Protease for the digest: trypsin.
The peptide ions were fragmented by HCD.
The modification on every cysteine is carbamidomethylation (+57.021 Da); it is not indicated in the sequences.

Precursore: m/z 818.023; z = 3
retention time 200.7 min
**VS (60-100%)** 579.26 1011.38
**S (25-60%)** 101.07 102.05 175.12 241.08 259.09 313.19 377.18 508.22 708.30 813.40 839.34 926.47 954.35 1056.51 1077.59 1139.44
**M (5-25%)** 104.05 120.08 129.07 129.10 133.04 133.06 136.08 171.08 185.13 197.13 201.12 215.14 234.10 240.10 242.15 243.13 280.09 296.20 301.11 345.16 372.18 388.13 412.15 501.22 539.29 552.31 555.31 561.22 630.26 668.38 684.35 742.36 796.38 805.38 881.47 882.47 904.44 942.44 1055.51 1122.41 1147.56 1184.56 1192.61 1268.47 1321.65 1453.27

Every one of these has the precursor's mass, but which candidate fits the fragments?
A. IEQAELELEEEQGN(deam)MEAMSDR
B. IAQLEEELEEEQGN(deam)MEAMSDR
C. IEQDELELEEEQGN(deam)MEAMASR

Which one? B, IAQLEEELEEEQGN(deam)MEAMSDR.

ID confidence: 99%
Peak identities:
101.07,immonium Q
102.05,immonium E
104.05,immonium M
175.12,y(1)
185.13,b(2)
215.14,internal LE-CO
241.08,internal EE-H2O
242.15,internal QL
243.13,internal LE
259.09,internal EE
301.11,internal QGN(deam)
313.19,b(3)
372.18,internal LEE
377.18,y(3)
388.13,internal EEE
501.22,internal LEEE
508.22,y(4)
555.31,b(5)
561.22,y(10)-H2O++
579.26,y(5)
684.35,b(6)
708.30,y(6)
796.38,b(7)-NH3
813.40,b(7)
839.34,y(7)
926.47,b(8)
954.35,y(8)
1011.38,y(9)
1055.51,b(9)
1122.41,y(10)-NH3
1139.44,y(10)
1184.56,b(10)
1268.47,y(11)